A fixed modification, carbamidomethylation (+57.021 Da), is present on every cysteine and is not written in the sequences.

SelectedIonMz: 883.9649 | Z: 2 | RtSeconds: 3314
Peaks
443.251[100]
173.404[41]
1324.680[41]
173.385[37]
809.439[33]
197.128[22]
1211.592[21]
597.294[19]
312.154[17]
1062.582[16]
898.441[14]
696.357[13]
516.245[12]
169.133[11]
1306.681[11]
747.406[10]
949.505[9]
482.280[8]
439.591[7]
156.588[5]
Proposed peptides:
- DFPGVPEGVVDVIPVDL (0.90)
Calculated mass: 1765.9138 Da | Bond coverage: 4 of 16 | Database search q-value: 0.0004 | From protein: Short chain dehydrogenase (FEAC_14400, A0A0D8FU45) | Species: Ferrimicrobium acidiphilum | Neutral mass: 1765.915 Da | Order taken from the database: D1-V5, P6-V9, V10-V12, P14-L17
Peak identities: internal VP-CO 169.13, internal VP 197.13, internal PVD 312.15, y4 443.25, b5 516.25, b9 898.44, b12 1211.59, b13-H2O 1306.68, b13 1324.68

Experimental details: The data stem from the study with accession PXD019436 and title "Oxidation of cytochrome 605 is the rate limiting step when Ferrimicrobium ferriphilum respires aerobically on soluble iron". This sample is of Ferrimicrobium acidiphilum DSM 19497 origin. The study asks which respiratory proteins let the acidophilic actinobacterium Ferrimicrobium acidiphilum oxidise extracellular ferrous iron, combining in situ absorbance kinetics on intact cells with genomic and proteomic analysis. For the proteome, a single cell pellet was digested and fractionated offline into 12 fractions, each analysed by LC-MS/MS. Sample details: run type: fraction series; strain: DSM 19497; material: cells; fraction: basic reverse phase fraction 10. Peptides were produced with trypsin as the protease. MS2 spectra: HCD, acquired on Orbitrap Fusion.